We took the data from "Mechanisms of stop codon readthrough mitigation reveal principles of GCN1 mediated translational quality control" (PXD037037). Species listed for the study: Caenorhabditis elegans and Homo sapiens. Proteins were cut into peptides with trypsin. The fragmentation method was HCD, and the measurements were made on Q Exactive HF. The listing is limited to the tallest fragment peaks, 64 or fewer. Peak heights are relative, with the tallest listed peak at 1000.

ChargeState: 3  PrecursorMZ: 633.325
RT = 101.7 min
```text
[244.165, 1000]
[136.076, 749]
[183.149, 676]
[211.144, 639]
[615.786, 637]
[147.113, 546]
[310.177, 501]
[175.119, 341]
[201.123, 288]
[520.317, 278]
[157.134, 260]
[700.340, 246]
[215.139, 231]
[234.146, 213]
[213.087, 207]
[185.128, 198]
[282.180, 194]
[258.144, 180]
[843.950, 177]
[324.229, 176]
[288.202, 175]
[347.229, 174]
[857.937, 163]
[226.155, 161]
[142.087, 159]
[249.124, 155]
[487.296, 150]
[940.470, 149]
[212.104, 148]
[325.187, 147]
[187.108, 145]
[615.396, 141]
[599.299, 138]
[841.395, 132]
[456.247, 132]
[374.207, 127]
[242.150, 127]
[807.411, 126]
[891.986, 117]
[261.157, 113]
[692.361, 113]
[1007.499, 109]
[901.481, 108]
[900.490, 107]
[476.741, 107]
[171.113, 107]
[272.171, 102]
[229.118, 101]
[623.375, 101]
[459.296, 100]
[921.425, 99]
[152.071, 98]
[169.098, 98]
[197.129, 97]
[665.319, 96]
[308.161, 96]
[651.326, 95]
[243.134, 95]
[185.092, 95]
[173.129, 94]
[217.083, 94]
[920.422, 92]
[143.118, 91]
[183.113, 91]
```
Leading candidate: K(cm)ALSELHDYDVIPDPK
ID confidence: 0.40
Annotated peaks:
y2: 244.17
immonium Y: 136.08
b10^2+: 615.79
y1: 147.11
b2: 258.14
y2-18: 226.16
y4: 456.25
b8^2+: 476.74
b11^2+: 665.32